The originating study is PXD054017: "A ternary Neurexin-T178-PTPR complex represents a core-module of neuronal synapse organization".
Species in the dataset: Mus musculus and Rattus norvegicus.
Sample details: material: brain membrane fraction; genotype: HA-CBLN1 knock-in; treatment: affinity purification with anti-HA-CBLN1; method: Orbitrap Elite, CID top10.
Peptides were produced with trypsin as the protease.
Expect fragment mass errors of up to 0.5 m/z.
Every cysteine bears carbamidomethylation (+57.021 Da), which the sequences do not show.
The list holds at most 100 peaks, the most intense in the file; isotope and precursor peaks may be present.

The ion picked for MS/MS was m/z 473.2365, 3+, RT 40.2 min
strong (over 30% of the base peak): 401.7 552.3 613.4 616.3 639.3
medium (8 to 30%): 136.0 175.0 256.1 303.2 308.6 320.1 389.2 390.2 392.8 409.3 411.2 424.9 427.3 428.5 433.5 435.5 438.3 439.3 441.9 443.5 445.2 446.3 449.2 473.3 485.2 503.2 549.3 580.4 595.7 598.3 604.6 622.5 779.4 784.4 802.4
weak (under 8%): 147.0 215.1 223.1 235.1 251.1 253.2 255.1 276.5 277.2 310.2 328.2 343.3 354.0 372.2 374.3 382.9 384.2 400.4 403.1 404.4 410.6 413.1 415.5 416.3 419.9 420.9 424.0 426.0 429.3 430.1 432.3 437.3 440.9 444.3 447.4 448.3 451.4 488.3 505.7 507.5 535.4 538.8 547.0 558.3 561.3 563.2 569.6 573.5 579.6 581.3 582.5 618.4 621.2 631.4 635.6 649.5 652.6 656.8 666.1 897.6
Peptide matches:
  SSQSLLYSYNQK [almost certain]
PTMs: none
Precursor error: -0.6 ppm
Matched intensity: 52%
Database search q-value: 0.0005
Stretches of unproven order: N10-K12
Fragment assignments: 389.2: y_3; 552.3: y_4; 639.3: y_5; 802.4: y_6; 401.7: y_6++; 558.3: y_9++; 622.5: y_10++; 175.0: b_2; 303.2: b_3; 390.2: b_4; 503.2: b_5; 616.3: b_6; 308.6: b_6++; 779.4: b_7; 784.4: y_6-H2O; 392.8: y_6-H2O++; 449.2: y_7-H2O++; 549.3: y_9-H2O++; 613.4: y_10-H2O++; 485.2: b_5-H2O; 598.3: b_6-H2O; 424.9: b_8-H2O++; 136.0: imm(Y)